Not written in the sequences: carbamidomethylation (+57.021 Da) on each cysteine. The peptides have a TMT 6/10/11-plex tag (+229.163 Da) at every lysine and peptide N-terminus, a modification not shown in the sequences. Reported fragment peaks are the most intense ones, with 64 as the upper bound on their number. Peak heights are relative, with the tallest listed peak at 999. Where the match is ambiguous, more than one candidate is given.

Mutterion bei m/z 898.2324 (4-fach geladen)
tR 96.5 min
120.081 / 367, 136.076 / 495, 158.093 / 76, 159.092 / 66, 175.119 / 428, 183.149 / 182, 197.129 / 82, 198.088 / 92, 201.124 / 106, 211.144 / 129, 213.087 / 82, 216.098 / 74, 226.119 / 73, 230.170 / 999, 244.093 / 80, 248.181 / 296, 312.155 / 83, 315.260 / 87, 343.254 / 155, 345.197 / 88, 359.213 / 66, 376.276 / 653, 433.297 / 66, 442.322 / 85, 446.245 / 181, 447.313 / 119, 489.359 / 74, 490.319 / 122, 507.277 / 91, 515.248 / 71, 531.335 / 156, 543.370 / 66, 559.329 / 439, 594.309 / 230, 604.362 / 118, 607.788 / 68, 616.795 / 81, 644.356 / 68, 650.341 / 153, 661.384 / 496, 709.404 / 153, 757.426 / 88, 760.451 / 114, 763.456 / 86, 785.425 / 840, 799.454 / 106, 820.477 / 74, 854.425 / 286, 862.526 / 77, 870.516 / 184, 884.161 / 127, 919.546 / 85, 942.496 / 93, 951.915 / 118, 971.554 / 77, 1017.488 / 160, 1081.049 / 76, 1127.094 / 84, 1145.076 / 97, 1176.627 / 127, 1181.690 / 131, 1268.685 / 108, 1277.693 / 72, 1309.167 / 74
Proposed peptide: NYSPYYNTIDDLKDQIVDLTVGNNK
Certainty: confident, 99%
Modified residues: only the fixed ones; Formula: C152[13C]12H256N35[15N]3O51; Calculated mass: 3588.8920 Da; Cleavages seen: 11 of 24; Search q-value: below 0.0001; Species: Homo sapiens; Measured neutral mass: 3588.900 Da; Order taken from the database: N1-Y2, P4-Y5, N7-D14, I16-T20
Assignments:
* 136.076 = imm. Y
* 230.170 = cleaved tag
* 376.276 = y1
* 490.319 = y2
* 507.277 = b2
* 594.309 = b3
* 604.362 = y3
* 644.356 = y4-NH3
* 661.384 = y4
* 760.451 = y5
* 854.425 = b5
* 1017.488 = b6
* 1081.049 = b14++
* 1145.076 = b15++

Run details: The sample was obtained from Synechococcus elongatus PCC 7942 = FACHB-805. Experimental condition: strain: PCC 7942. Enzyme used for proteolysis: trypsin. Instrument = Q Exactive HF.